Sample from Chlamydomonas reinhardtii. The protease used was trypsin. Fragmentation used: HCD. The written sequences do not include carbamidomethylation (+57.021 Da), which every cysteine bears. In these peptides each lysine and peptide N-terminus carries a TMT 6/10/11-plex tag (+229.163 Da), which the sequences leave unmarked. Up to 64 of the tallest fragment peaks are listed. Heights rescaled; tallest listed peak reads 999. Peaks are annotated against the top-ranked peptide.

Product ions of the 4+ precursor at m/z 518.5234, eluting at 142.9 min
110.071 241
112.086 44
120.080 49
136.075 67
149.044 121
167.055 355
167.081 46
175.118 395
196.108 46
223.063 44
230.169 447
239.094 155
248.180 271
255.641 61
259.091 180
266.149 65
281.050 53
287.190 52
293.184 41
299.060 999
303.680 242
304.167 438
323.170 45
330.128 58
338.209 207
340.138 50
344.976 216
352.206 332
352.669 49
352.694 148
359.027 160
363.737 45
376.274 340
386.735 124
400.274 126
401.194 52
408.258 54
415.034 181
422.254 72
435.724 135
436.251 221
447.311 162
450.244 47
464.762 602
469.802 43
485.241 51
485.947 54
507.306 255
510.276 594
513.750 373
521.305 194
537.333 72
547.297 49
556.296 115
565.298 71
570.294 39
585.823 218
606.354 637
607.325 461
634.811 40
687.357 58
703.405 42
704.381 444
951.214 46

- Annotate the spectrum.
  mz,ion
175.12,y1 +R
510.28,y4 +PTH
255.64,y4²⁺
607.33,y5 +P
304.17,y5²⁺
704.38,y6 +P
352.69,y6²⁺
287.19,b1 +G
400.27,b2 +L
537.33,b3 +H
352.67,b4²⁺ +S[Phospho]
401.19,b5²⁺ +P
485.24,b7²⁺ +PA
513.75,b8²⁺ +G
570.29,b9²⁺ +L
634.81,b10²⁺ +E
687.36,y6-NH3
606.35,b4-H3PO4
303.68,b4-H3PO4²⁺
703.41,b5-H3PO4
352.21,b5-H3PO4²⁺
436.25,b7-H3PO4²⁺
464.76,b8-H3PO4²⁺
521.31,b9-H3PO4²⁺
585.82,b10-H3PO4²⁺
266.15,internal PPA
323.17,internal PPAG
565.30,internal PPAGLE
110.07,Imm-H
112.09,Imm-R-NH3
230.17,intact tag

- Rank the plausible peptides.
  GLHS[Phospho]PPAGLEVPPPTHR 99%

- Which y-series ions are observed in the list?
  y1, y4, y5 and y6.